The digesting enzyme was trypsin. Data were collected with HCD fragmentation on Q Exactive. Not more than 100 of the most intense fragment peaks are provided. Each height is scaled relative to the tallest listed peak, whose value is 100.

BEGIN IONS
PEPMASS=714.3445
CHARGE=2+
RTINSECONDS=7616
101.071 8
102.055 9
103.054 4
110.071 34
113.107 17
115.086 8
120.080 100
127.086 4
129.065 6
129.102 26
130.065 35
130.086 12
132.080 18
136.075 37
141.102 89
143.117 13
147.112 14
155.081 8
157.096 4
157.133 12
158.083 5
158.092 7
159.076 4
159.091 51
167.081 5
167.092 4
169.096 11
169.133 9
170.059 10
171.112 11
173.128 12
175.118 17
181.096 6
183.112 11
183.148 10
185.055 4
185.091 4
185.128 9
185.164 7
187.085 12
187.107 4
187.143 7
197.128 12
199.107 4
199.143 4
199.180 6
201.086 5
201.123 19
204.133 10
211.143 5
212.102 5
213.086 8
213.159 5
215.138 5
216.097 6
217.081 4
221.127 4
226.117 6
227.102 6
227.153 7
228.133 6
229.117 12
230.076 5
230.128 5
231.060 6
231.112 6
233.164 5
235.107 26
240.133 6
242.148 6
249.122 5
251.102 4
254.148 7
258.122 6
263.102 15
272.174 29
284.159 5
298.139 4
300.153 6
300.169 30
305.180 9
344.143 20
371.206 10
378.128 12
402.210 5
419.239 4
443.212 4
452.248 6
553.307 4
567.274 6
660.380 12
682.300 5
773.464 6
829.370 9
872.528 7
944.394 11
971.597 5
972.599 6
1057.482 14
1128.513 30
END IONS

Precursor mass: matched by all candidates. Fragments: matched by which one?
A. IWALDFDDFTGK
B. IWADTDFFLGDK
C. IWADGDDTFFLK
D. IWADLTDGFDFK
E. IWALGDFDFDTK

Candidate A: IWALDFDDFTGK. The counts of b and y ions that match are 12 for A, 5 for B, 5 for C, 6 for D and 6 for E.

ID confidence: high
Fragment ions: 120.080 immonium F | 129.102 y1-H2O | 130.086 y1-NH3 | 147.112 y1 | 159.091 immonium W | 187.107 y2-NH3 | 204.133 y2 | 272.174 a2 | 300.153 int(ALD) | 300.169 b2 | 305.180 y3 | 371.206 b3 | 378.128 int(DFD) | 452.248 y4 | 567.274 y5 | 682.300 y6 | 829.370 y7 | 944.394 y8 | 1057.482 y9 | 1128.513 y10